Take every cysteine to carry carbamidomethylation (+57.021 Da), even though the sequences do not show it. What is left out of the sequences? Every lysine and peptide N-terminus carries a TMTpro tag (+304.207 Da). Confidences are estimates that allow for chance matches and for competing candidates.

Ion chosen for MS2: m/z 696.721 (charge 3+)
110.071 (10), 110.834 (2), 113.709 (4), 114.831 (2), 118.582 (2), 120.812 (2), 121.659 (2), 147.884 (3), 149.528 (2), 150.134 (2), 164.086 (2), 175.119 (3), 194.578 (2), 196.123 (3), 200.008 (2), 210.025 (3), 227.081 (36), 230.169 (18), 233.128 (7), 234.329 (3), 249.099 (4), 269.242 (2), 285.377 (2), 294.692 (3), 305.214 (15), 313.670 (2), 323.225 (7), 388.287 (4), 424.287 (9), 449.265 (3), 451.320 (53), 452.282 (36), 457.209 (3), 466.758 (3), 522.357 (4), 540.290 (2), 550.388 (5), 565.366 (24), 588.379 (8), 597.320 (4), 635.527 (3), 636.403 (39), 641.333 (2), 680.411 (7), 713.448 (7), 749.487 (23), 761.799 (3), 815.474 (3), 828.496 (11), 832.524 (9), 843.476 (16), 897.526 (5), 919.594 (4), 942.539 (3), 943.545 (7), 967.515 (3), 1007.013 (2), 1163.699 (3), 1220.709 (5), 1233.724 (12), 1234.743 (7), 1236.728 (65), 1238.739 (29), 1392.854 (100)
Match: FLALM[Oxidation]PYTDQHK
How sure: high
Not ruled out: none
Modifications: oxidation on M5
Elemental formula: C84[13C]14H152N18[15N]4O25S
Matched intensity: 34%
Bond coverage: 7 of 11
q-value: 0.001
Precursor neutral mass: 2087.141 Da
Stretches of unproven order: M5-Y7, T8-Q10
Fragment matches:
ion	m/z
H immonium	110.07
y2++	294.69
cleaved tag	305.21
a1+	424.29
y1+	451.32
b1+	452.28
y5++	466.76
b2+	565.37
y2+	588.38
b3+	636.40
b4+	749.49
b5-CH4SO+	832.52

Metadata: The digesting enzyme was trypsin. The peptides were measured on Orbitrap Exploris 480. Fragments with a clear isotope pattern were recalculated as singly charged ions.